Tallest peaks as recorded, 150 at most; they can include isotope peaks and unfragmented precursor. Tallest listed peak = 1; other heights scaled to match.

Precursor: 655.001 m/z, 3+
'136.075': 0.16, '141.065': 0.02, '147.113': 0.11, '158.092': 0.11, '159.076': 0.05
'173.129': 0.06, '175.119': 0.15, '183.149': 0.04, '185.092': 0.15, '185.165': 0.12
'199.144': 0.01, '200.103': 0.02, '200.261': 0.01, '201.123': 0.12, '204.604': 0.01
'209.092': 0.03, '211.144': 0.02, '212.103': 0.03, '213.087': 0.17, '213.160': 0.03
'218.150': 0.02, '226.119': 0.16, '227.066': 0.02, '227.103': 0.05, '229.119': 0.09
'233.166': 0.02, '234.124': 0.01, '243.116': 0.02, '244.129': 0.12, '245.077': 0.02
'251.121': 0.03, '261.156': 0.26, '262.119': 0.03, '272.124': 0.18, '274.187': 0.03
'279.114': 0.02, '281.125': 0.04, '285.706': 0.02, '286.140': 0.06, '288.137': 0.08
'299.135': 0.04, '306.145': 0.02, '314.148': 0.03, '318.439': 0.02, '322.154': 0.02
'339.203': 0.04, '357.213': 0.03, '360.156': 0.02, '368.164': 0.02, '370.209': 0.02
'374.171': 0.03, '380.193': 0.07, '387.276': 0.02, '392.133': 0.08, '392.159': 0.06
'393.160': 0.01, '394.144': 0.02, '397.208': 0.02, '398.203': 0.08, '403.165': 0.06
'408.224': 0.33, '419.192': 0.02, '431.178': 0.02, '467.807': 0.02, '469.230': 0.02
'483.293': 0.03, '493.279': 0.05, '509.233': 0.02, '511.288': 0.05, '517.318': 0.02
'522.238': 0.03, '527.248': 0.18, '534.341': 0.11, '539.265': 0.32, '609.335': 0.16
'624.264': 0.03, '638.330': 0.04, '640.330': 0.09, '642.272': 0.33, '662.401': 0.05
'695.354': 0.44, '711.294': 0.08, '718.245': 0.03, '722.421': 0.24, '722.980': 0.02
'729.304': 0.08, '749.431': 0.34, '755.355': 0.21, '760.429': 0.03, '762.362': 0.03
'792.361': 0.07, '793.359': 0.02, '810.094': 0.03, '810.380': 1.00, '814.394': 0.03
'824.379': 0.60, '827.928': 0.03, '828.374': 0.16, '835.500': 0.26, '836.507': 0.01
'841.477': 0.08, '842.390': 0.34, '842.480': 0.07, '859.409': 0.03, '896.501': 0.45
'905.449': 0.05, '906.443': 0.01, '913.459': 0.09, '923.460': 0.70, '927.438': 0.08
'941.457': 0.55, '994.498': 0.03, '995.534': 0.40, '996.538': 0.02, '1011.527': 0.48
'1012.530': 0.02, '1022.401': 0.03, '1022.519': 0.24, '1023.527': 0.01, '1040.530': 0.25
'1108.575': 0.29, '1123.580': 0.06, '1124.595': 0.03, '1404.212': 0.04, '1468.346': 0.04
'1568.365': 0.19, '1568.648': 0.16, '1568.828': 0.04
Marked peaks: 147.113 [y1]; 261.156 [y2]; 408.224 [y3]; 539.265 [y4]; 638.330 [y5]; 695.354 [y6]; 810.380 [y7]; 923.460 [y8]; 211.144 [b2]; 511.288 [b6]; 640.330 [b7]; 755.355 [b8]; 842.390 [b9]; 941.457 [b10]; 1040.530 [b11]; 244.129 [y2-NH3]; 522.238 [y4-NH3]; 905.449 [y8-H2O]; 493.279 [b6-H2O]; 824.379 [b9-H2O]; 183.149 [a2]; 483.293 [a6]; 814.394 [a9]; 913.459 [a10]; 1012.530 [a11]; 185.165 [internal VL-CO]; 199.144 [internal VV]; 212.103 [internal PGG]; 213.160 [internal VL]; 227.066 [internal ED-H2O]; 229.119 [internal VE]; 234.124 [internal FN-CO]; 245.077 [internal ED]; 251.121 [internal MF-CO]; 262.119 [internal FN]; 272.124 [internal DGV]; 279.114 [internal MF]; 286.140 [internal LDG]; 288.137 [internal GVM]; 299.135 [internal PGGS]; 393.160 [internal MFN]; 398.203 [internal PGGSV]; 403.165 [internal DGVM]; 431.178 [internal SVED]; 527.248 [internal PGGSVE]
Top hit: IPGGSVEDSVVLDGVMFNK
Reliability: secure, 99%
Runners-up: none
Elemental formula: C86H139N21O29S
Share of listed intensity explained: 50%
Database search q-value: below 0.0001
Neutral mass: 1961.981 Da
Residues whose order the peaks leave open: I1-P2, G3-V6
Further peaks fit a co-eluting peptide: LSPDFSQFLVR (2+, m/z 654.85): 175.119 [y1]; 201.123 [b2]; 274.187 [y2]; 534.341 [y4]; 662.401 [y5]; 749.431 [y6]; 896.501 [y7]; 1011.527 [y8]; 1108.575 [y9]

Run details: Sample species: Schistosoma mansoni. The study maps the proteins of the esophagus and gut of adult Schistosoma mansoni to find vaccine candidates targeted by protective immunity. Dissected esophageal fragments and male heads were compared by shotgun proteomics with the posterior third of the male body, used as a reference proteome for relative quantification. Sample conditions: material: esophageal fragment; time: adult, 45 days after mouse infection. Proteins were cut into peptides with trypsin.